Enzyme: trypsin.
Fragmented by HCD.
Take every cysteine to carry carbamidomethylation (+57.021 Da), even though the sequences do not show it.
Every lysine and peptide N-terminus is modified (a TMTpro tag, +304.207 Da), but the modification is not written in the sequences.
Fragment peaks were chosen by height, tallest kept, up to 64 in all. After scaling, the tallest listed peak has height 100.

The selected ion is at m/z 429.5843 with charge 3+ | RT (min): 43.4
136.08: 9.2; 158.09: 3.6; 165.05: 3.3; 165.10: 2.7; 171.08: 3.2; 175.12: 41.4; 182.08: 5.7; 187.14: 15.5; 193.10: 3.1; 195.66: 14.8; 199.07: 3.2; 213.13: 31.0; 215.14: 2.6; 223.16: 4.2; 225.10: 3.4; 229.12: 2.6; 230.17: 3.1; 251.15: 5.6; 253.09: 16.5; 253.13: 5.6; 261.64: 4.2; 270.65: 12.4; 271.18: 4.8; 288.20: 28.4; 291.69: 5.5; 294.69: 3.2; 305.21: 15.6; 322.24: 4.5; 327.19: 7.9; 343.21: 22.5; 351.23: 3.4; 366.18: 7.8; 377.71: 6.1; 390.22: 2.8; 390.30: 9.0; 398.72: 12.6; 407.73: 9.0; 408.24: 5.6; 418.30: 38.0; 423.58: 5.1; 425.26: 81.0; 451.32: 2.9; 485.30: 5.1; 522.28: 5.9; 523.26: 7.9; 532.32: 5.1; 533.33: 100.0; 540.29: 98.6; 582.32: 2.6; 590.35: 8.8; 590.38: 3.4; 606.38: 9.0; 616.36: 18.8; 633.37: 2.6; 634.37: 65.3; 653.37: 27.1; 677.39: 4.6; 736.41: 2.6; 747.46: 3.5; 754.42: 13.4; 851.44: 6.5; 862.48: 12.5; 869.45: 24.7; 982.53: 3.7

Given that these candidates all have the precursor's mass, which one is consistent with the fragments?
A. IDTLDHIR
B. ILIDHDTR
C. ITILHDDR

The answer is A. Matches (b and y ions) = 16 for A, 3 for B and 3 for C.

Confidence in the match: firm, 99%
Assignments: 158.09: y1-NH3, 175.12: y1, 187.14: int. TL-CO, 213.13: y3++, 215.14: int. TL, 223.16: int. HI-CO, 225.10: int. DH-CO, 229.12: int. LD, 251.15: int. HI, 253.09: int. DH, 261.64: y4-H2O++, 270.65: y4++, 271.18: y2-NH3, 288.20: y2, 305.21: whole tag, 327.19: y5++, 366.18: int. LDH, 377.71: y6++, 390.30: a1, 408.24: y3-NH3, 418.30: b1, 423.58: precursor-H2O+++, 425.26: y3, 522.28: y4-H2O, 523.26: y4-NH3, 533.33: b2, 540.29: y4, 606.38: a3, 616.36: b3-H2O, 634.37: b3, 653.37: y5, 736.41: y6-H2O, 747.46: b4, 754.42: y6, 851.44: y7-H2O, 862.48: b5, 869.45: y7